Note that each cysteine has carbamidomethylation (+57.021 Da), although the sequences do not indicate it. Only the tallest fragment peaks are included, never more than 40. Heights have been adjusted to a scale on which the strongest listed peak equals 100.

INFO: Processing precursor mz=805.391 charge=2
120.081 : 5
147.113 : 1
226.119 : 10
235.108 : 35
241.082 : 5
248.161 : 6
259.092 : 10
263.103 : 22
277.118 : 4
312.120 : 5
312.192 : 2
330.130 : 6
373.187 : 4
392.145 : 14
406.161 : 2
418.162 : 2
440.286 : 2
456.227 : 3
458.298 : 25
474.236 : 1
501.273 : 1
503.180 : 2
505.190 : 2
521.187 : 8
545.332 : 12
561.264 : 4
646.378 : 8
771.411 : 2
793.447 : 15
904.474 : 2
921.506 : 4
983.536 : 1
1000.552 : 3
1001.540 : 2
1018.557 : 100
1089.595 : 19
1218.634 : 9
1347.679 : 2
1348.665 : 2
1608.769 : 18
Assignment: DFEEAPQFTSPLTK - secure
Modified residues: none; Theoretical neutral mass: 1608.7672 Da; Matched intensity: 92%; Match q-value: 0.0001; Protein: Uncharacterized protein LOC113504486 (LOC113504486, A0A7E5WPF0); Position in protein: 62-75; Taxon: Trichoplusia ni; Measured neutral mass: 1608.767 Da; Order not shown by the fragments: D1-F2, P11-L12
Peak annotations:
120.081 : 5 <imm(F)>
147.113 : 1 <y1>
226.119 : 10 <PQ internal>
235.108 : 35 <a2>
241.082 : 5 <EE-H2O internal>
248.161 : 6 <y2>
259.092 : 10 <EE internal>
263.103 : 22 <b2>
277.118 : 4 <FE internal>
312.120 : 5 <EEA-H2O internal>
312.192 : 2 <PLT internal>
330.130 : 6 <EEA internal>
373.187 : 4 <PQF internal>
392.145 : 14 <b3>
406.161 : 2 <FEE internal>
418.162 : 2 <unassigned>
440.286 : 2 <y4-H2O>
456.227 : 3 <unassigned>
458.298 : 25 <y4>
474.236 : 1 <PQFT internal>
501.273 : 1 <y9-NH3 2+>
503.180 : 2 <b4-H2O>
505.190 : 2 <unassigned>
521.187 : 8 <b4>
545.332 : 12 <y5>
561.264 : 4 <PQFTS internal>
646.378 : 8 <y6>
771.411 : 2 <unassigned>
793.447 : 15 <y7>
904.474 : 2 <y8-NH3>
921.506 : 4 <y8>
983.536 : 1 <unassigned>
1000.552 : 3 <y9-H2O>
1001.540 : 2 <y9-NH3>
1018.557 : 100 <y9>
1089.595 : 19 <y10>
1218.634 : 9 <y11>
1347.679 : 2 <y12>
1348.665 : 2 <unassigned>
1608.769 : 18 <unassigned>

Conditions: Species listed for the study: Spodoptera frugiperda and Trichoplusia ni. The sample: strain: High Five; material: cells; extract: tryptic peptides, high pH reversed-phase prefractionated; method: MaxQuant Andromeda peak list, HCD FTMS. Protein cleavage by trypsin. Peaks come from MaxQuant's processed lists, in which most multiply charged fragments are given as 1+.